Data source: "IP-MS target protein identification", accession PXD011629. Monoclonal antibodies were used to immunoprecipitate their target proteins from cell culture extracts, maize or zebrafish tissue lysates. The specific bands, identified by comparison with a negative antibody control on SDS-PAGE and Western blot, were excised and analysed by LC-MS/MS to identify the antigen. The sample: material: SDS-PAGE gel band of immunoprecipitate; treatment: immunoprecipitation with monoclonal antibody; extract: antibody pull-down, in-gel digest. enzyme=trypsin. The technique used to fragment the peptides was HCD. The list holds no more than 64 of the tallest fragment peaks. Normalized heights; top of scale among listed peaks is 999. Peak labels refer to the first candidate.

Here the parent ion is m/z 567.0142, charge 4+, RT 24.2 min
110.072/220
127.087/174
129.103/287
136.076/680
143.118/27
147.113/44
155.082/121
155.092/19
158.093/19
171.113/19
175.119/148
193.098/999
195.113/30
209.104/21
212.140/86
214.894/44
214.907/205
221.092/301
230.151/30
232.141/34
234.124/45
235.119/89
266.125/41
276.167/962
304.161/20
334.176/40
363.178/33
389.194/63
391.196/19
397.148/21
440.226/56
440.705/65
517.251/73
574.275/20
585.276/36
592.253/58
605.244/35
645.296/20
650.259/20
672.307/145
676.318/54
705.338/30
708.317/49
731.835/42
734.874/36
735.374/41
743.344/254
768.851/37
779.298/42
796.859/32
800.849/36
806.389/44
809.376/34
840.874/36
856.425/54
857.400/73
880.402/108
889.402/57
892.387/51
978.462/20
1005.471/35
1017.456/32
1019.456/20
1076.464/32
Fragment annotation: 175.119 -> y1, 276.167 -> y2, 585.276 -> y5, 672.307 -> y6, 743.344 -> y7, 880.402 -> y8, 440.705 -> y8^2+, 1017.456 -> y9, 708.317 -> y13^2+, 889.402 -> y16^2+, 221.092 -> b2, 334.176 -> b3, 391.196 -> b4, 158.093 -> y1-NH3, 676.318 -> y13-CH4SO^2+, 857.400 -> y16-CH4SO^2+, 193.098 -> a2, 127.087 -> int(GP-CO), 143.118 -> int(LG-CO), 155.082 -> int(GP), 171.113 -> int(LG), 195.113 -> int(PP), 209.104 -> int(HA), 235.119 -> int(PH), 266.125 -> int(HQ), 363.178 -> int(PHQ), 389.194 -> int(GPPH), 397.148 -> int(SGHD), 517.251 -> int(PPHQG), 110.072 -> imm H, 136.076 -> imm Y
Best match: GYLGPPHQGPPM(+15.99)HHASGHDTR 0.99
Calculated monoisotopic mass: 2264.0294 Da; Mass error: -0.7 ppm; Bond coverage: 12 of 20; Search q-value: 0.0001; From protein: Cleavage stimulation factor subunit 2 tau variant (CSTF2T, Q9H0L4); Organism: Homo sapiens; Observed mass: 2264.028 Da; Order not shown by the fragments: G1-Y2, P6-Q8, G9-M12, G17-D19